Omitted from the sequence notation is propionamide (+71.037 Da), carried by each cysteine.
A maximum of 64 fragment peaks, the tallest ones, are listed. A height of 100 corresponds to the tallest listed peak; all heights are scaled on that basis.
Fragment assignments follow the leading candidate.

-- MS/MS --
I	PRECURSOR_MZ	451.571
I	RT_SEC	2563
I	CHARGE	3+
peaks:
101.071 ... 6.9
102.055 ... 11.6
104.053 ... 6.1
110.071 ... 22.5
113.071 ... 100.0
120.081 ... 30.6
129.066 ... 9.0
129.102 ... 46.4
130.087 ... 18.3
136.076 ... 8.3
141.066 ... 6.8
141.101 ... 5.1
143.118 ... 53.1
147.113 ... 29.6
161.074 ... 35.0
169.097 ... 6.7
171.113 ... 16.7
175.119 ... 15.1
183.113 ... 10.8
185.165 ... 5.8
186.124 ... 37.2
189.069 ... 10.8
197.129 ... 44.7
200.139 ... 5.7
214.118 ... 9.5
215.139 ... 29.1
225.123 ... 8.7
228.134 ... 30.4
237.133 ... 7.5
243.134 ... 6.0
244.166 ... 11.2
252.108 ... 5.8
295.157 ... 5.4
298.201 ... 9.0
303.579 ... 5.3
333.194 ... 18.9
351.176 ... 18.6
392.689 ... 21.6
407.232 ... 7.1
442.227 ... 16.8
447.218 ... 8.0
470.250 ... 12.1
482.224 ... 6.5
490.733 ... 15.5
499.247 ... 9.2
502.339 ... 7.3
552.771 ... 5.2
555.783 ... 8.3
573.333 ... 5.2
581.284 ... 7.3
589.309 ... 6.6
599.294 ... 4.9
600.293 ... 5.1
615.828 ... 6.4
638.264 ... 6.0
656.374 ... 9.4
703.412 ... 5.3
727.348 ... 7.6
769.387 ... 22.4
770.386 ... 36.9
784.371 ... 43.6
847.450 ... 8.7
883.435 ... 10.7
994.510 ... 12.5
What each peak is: y1 +K = 147.113, y2 +W = 333.194, y3 +H = 470.250, y4 +E = 599.294, y5 +Q = 727.348, y6 +G = 784.371, y6^2+ = 392.689, y7^2+ +V = 442.227, y8^2+ +N = 499.247, y9^2+ +L = 555.783, b2 +EL = 243.134, b8 = 883.435, y1-H2O = 129.102, y1-NH3 = 130.087, y4-H2O = 581.284, y8-NH3^2+ = 490.733, b2-H2O = 225.123, a1 = 102.055, a2 = 215.139, imm. Q = 101.071, imm. H = 110.071
Match: ELLNVGQEHWK
Match confidence: 0.99
Could also be: none close
PTMs: none; Explained intensity: 35%; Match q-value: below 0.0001; Observed mass: 1351.691 Da

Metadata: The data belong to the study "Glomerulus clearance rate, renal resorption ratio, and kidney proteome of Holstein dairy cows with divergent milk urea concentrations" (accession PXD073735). The sample originates from Bos taurus. Recorded for this sample: strain: German Holstein; material: kidney cortex and medulla; medium: total mixed ration, 15% crude protein. Protease used: trypsin. Measurements were performed with Q Exactive HF as the instrument.